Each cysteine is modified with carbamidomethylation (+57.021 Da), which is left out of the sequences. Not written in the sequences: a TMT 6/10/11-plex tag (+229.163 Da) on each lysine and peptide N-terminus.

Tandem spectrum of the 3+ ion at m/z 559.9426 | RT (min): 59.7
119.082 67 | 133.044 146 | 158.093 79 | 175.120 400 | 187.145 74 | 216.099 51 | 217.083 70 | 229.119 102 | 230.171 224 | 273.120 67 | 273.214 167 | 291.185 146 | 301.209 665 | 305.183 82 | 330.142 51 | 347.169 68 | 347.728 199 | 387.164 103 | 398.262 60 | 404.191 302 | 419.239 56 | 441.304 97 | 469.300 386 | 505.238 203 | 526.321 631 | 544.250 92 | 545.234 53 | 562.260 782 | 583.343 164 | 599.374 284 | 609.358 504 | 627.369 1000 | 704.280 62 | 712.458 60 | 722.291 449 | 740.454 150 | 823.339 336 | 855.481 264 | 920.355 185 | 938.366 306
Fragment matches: 175.120 y1, 347.169 y3, 404.191 y4, 505.238 y5, 562.260 y6, 722.291 y7, 823.339 y8, 938.366 y9, 301.209 b1, 398.262 b2, 469.300 b3, 526.321 b4, 627.369 b5, 740.454 b6, 855.481 b7, 158.093 y1-17, 273.120 y2-17, 330.142 y3-17, 387.164 y4-17, 544.250 y6-18, 545.234 y6-17, 704.280 y7-18, 920.355 y9-18, 609.358 b5-18, 273.214 a1, 441.304 a3, 599.374 a5, 712.458 a6, 216.099 internal-GTG, 217.083 internal-DT, 229.119 internal-LD, 133.044 immonium C(cam), 230.171 intact tag
Leading candidate: APAGTLDTCGTGGDR
Estimated confidence: 0.99
Other contenders: none
Calculated mass: 1676.7991 Da | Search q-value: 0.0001 | Source protein: Anthranilate phosphoribosyltransferase (trpD, B8FVH5) | Position in protein: 73-87 | Species: Desulfitobacterium hafniense | Precursor neutral mass: 1676.806 Da

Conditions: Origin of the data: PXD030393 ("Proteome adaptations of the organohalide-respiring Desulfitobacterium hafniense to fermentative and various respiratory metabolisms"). organism=Desulfitobacterium hafniense DCB-2. Recorded for this sample: strain: DCB-2; material: cells; extract: OFF-Gel peptide fraction; fraction: 01. Cleaved with trypsin. Instrument = Orbitrap Fusion Lumos; fragmentation = HCD.